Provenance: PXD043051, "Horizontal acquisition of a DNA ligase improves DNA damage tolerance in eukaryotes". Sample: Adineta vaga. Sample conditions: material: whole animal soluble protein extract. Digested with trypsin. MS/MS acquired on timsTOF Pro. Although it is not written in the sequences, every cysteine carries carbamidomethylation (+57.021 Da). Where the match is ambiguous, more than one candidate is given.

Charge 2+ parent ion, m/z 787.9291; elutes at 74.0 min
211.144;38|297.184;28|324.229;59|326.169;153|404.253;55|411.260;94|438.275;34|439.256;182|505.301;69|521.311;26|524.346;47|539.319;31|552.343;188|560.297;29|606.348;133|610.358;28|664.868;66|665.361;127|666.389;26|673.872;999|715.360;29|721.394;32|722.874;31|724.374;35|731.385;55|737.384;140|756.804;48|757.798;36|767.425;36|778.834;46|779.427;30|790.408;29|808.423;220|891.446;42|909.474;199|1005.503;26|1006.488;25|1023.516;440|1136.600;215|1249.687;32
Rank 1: LDPLINTAMTTLGSK - high, 99%
Molecular formula: C68H119N17O23S | Explained intensity: 92% | Cleavages seen: 11 of 14 | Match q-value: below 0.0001
Annotated peaks:
| m/z | ion |
|---|---|
| 211.14 | PL internal |
| 324.23 | PLI internal |
| 326.17 | b3 |
| 404.25 | y4 |
| 411.26 | a4 |
| 438.28 | PLIN internal |
| 439.26 | b4 |
| 505.30 | y5 |
| 524.35 | a5 |
| 539.32 | PLINT internal |
| 552.34 | b5 |
| 560.30 | y11-NH3(2+) |
| 606.35 | y6 |
| 610.36 | PLINTA internal |
| 664.87 | y13-H2O(2+) |
| 665.36 | y13-NH3(2+) |
| 666.39 | b6 |
| 673.87 | y13(2+) |
| 722.87 | y14-NH3(2+) |
| 731.39 | y14(2+) |
| 737.38 | y7 |
| 767.43 | b7 |
| 790.41 | y8-H2O |
| 808.42 | y8 |
| 909.47 | y9 |
| 1005.50 | y10-H2O |
| 1006.49 | y10-NH3 |
| 1023.52 | y10 |
| 1136.60 | y11 |
| 1249.69 | y12 |